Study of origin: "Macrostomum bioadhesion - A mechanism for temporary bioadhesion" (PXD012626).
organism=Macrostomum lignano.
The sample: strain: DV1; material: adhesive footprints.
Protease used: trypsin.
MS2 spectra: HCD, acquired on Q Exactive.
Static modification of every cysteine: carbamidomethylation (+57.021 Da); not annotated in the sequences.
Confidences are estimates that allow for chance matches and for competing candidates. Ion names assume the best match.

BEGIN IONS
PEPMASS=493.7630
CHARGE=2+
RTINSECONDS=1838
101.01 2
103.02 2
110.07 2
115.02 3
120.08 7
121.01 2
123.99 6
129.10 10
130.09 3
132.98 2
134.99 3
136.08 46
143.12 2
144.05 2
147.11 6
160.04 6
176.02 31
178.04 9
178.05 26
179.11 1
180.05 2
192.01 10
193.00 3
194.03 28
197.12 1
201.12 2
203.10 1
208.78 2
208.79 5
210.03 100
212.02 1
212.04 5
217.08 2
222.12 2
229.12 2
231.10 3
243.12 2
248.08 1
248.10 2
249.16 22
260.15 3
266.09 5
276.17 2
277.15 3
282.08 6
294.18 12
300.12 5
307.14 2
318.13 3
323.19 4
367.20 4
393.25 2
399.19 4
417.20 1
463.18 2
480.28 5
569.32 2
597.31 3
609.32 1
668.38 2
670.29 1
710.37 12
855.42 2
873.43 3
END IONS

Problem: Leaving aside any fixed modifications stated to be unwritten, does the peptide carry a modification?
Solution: Nope.

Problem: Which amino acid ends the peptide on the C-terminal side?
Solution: That is lysine (K).

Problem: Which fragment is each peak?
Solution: 147.11 = y1 | 294.18 = y2 | 393.25 = y3 | 480.28 = y4 | 609.32 = y5 | 710.37 = y6 | 873.43 = y7 | 277.15 = b2 | 129.10 = y1-18 | 130.09 = y1-17 | 276.17 = y2-18 | 855.42 = y7-18 | 249.16 = a2 | 300.12 = internal-TES-18 | 318.13 = internal-TES | 417.20 = internal-TESV | 120.08 = F immonium | 136.08 = Y immonium

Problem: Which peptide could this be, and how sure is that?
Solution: LYTESVFK [0.99]

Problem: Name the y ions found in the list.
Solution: y1, y2, y3, y4, y5, y6 and y7.

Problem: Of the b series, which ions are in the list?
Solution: b2.